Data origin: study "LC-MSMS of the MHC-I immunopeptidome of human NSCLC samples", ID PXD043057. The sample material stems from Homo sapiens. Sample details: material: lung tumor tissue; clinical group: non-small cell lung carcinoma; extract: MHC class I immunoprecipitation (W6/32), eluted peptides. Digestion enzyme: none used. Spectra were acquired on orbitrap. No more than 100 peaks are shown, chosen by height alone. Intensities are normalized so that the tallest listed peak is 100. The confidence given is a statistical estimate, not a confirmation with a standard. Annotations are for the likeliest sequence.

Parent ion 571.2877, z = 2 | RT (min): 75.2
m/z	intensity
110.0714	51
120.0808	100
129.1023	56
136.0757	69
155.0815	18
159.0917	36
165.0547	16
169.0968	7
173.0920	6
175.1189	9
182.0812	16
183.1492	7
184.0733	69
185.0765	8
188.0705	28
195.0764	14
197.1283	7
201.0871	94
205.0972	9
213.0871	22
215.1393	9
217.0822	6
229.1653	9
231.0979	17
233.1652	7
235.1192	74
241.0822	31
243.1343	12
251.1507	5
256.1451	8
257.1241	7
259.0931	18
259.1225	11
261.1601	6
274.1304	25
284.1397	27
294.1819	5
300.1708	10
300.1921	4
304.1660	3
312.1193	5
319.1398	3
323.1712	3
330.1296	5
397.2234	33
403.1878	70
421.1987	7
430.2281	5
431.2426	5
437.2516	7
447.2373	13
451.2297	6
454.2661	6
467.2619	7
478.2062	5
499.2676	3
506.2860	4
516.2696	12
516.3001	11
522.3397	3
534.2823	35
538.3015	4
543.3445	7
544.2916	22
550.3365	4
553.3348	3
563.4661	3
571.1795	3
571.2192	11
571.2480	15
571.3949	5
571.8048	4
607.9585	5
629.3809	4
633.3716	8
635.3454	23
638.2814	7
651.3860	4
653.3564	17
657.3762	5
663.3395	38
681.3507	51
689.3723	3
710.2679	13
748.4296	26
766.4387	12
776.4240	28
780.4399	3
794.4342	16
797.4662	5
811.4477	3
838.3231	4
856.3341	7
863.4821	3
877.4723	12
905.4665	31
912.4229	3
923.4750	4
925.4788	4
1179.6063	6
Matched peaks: 235.1192: b2 +HP | 421.1987: b3 +W | 534.2823: b4 +L | 681.3507: b5 +F | 794.4342: b6 +I | 923.4750: b7 +E | 201.0871: y2-H2O | 330.1296: y3-H2O | 403.1878: b3-H2O | 516.2696: b4-H2O | 663.3395: b5-H2O | 776.4240: b6-H2O | 905.4665: b7-H2O | 506.2860: a4 | 653.3564: a5 | 766.4387: a6 | 215.1393: internal-IE-CO | 231.0979: internal-EE-CO | 233.1652: internal-LF-CO | 241.0822: internal-EE-H2O | 243.1343: internal-IE | 256.1451: internal-PW-CO | 259.0931: internal-EE | 261.1601: internal-LF | 284.1397: internal-PW | 300.1708: internal-WL | 397.2234: internal-PWL | 447.2373: internal-WLF | 544.2916: internal-PWLF | 657.3762: internal-PWLFI | 110.0714: imm(H) | 120.0808: imm(F) | 159.0917: imm(W)
Leading candidate: HPWLFIEEA 98%
Modifications: none
Bonds covered: 6 of 8